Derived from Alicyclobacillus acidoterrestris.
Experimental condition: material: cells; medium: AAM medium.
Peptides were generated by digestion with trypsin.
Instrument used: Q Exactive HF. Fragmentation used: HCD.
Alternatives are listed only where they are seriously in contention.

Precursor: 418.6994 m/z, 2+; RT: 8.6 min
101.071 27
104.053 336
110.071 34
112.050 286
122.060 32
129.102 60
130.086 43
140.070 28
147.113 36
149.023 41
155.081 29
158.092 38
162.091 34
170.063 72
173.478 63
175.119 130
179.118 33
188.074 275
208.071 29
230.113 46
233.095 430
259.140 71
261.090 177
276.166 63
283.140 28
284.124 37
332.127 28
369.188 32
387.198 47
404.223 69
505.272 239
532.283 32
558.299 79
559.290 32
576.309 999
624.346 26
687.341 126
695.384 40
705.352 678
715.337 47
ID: MEATQTR
How sure: almost certain, 99%
Not ruled out: none found
Modified residues: none; Molecular formula: C32H57N11O13S; Calculated monoisotopic mass: 835.3858 Da; Error: -1.9 ppm; Share of listed intensity explained: 72%; Bonds covered: 6 of 6; From protein: Large ribosomal subunit protein uL22 (rplV, T0D2Q6); Taxon: Alicyclobacillus acidoterrestris; Neutral mass: 835.384 Da
Matched peaks: 175.119: y1; 276.166: y2; 404.223: y3; 505.272: y4; 576.309: y5; 705.352: y6; 261.090: b2; 332.127: b3; 158.092: y1-NH3; 259.140: y2-NH3; 387.198: y3-NH3; 558.299: y5-H2O; 687.341: y6-H2O; 233.095: a2; 230.113: internal TQ; 101.071: imm. Q; 104.053: imm. M